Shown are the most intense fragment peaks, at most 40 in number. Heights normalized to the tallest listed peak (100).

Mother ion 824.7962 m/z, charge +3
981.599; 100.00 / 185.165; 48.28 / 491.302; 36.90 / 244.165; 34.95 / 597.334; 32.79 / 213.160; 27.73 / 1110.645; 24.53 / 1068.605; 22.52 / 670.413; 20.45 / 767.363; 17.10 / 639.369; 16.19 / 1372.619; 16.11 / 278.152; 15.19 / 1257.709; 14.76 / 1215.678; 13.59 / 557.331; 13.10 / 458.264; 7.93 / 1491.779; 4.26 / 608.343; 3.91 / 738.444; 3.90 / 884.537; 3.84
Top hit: VLSGGKLIEGNFFEPTILVDVPK
Match confidence: 0.90
PTMs: none | Chemical formula: C116H186N26O33 | Theoretical neutral mass: 2471.3676 Da | Mass error: -0.3 ppm | Share of listed intensity explained: 82% | Backbone bonds with an ion: 10 of 22 | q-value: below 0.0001 | Protein match: Glutarate-semialdehyde dehydrogenase (davD, Q88RC0) | Protein positions: 354-376 | Precursor neutral mass: 2471.367 Da
Fragment assignments:
y9: 981.599
a2: 185.165
y9++: 491.302
y2: 244.165
b2: 213.160
y10: 1110.645
b11: 1068.605
y6: 670.413
int(PTILVD): 639.369
y11: 1257.709
b12: 1215.678
y5: 557.331
y4: 458.264
b14: 1491.779
b12++: 608.343
y8: 884.537

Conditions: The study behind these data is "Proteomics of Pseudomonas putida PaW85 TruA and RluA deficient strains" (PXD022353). The sample originates from Pseudomonas putida KT2440. Experimental condition: strain: PaW85 (KT2440 isogenic); material: whole cells; genotype: rluA deletion; medium: M9 glucose + casamino acids; time: mid-log phase. The peptides come from proteins digested with trypsin. The experiment used LTQ Orbitrap XL as its mass spectrometer.